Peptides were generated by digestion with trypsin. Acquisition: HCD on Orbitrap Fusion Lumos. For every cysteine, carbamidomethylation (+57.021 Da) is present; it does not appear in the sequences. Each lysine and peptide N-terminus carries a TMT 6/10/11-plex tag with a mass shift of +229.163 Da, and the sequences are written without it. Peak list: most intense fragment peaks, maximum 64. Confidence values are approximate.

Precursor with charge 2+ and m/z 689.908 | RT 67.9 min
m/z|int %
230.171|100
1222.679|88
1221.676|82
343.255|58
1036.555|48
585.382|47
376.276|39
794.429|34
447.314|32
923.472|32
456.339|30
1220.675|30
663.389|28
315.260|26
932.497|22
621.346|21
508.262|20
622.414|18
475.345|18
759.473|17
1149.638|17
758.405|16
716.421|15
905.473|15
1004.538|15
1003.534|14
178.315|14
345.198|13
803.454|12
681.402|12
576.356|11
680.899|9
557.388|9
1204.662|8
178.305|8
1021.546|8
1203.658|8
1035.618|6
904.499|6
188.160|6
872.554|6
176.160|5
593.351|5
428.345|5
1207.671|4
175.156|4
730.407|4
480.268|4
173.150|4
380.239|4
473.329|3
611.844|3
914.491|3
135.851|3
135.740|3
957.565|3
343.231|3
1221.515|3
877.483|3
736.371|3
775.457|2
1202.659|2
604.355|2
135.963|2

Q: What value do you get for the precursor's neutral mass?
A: 1377.801 Da [(m/z − 1.00728) × 2].

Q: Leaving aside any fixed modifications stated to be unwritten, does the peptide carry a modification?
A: The answer is no.

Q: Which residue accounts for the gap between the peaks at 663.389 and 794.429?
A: The gap is 131.040, which matches methionine (M), residue mass 131.040.

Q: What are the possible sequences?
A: {"LLEMSEAK": 0.99}

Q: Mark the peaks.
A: tag ion at 230.171, a_1 at 315.260, b_1 at 343.255, y_1 at 376.276, a_2 at 428.345, y_2 at 447.314, b_2 at 456.339, a_3 at 557.388, y_3 at 576.356, b_3 at 585.382, y_4 at 663.389, precursor-H2O 2+ at 680.899, precursor-H2O 2+ isotope at 681.402, b_4 at 716.421, a_5 at 775.457, y_5 at 794.429, b_5 at 803.454, a_6 at 904.499, b_6-H2O at 914.491, y_6 at 923.472, b_6 at 932.497, b_7 at 1003.534, y_7 at 1036.555
Probably mixed in: DYLHFVK (2+), giving y_2 at 475.345, b_2 at 508.262, b_3 at 621.346, y_3 at 622.414, b_4 at 758.405, y_4 at 759.473, y_5 at 872.554, b_5 at 905.473, b_6 at 1004.538, y_6 at 1035.618